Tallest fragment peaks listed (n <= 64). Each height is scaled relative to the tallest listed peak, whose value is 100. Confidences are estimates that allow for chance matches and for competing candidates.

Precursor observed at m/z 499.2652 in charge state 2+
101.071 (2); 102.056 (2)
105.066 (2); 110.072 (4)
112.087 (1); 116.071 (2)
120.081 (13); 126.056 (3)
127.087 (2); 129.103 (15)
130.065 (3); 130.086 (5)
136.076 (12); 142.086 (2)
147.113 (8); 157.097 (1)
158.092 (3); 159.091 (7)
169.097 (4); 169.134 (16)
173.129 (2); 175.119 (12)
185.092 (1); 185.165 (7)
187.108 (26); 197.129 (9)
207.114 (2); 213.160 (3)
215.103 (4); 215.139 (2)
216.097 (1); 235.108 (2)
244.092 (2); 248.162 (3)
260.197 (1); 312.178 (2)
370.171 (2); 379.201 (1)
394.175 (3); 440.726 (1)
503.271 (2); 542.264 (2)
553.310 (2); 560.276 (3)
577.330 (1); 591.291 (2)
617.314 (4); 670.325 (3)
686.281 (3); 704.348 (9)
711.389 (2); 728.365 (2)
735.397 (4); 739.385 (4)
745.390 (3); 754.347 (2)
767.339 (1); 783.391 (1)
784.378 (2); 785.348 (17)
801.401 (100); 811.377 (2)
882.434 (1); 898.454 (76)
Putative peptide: VPPSNAWAR - firm, 99%
Modified residues: none | Calculated monoisotopic mass: 996.5141 Da | Error: +1.7 ppm | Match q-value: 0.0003 | Protein: Uncharacterized protein (Tb10.61.1970, Q388D4) | Residues: 67-75 | Residues the ladder does not order: A6-A8
Peak assignments: 801.40 -> y7, 898.45 -> y8, 169.13 -> a2, 175.12 -> y1, 197.13 -> b2, 704.35 -> y6, 159.09 -> imm W, 617.31 -> y5, 158.09 -> y1-NH3, 784.38 -> y7-NH3, 370.17 -> internal PSNA, 503.27 -> y4, 440.73 -> y8-H2O^2+, 783.39 -> y7-H2O, 112.09 -> imm R-NH3, 157.10 -> internal PS-CO, 185.09 -> internal PS

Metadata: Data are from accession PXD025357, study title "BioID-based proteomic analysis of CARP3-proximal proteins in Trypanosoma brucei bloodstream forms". Derived from Trypanosoma brucei. The protein sample was treated with trypsin for digestion. Instrument | Q Exactive. The software merged each recognised isotope cluster into one peak at charge 1.